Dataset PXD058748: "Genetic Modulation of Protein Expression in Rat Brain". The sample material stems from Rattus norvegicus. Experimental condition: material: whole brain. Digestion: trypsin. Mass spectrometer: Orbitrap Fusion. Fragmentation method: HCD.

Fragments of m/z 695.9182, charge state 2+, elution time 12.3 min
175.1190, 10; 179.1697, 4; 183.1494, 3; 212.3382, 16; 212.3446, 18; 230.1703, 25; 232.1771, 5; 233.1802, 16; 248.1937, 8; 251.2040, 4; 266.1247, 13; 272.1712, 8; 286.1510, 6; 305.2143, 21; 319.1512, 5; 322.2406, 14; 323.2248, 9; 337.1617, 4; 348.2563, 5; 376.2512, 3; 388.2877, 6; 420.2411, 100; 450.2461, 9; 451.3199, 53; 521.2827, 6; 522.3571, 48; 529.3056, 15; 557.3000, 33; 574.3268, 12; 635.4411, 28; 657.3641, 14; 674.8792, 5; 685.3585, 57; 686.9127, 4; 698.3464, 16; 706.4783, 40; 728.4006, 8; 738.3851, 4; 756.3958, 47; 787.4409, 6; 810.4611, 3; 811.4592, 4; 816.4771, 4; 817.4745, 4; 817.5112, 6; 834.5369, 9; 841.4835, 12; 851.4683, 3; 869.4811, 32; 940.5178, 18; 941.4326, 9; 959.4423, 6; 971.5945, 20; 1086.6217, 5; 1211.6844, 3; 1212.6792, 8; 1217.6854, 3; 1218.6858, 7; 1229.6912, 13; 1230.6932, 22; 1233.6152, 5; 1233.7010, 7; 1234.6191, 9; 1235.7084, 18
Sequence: [+304.2071]-DHQALAK[+304.2071] 0.99
Molecular formula: C49[13C]14H105N13[15N]4O17; Mass error: -0.5 ppm; Matched intensity: 64%; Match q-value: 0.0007; Neutral mass: 1389.822 Da; Order taken from the database: none
Peak identities: 451.32 (y1); 522.36 (y2); 635.44 (y3); 706.48 (y4); 834.54 (y5); 971.59 (y6); 420.24 (b1); 557.30 (b2); 685.36 (b3); 756.40 (b4); 869.48 (b5); 940.52 (b6); 817.51 (y5-NH3); 738.39 (b4-H2O); 851.47 (b5-H2O); 529.31 (a2); 657.36 (a3); 728.40 (a4); 841.48 (a5); 686.91 (precursor-H2O^2); 266.12 (internal HQ); 337.16 (internal HQA); 450.25 (internal HQAL); 305.21 (whole tag)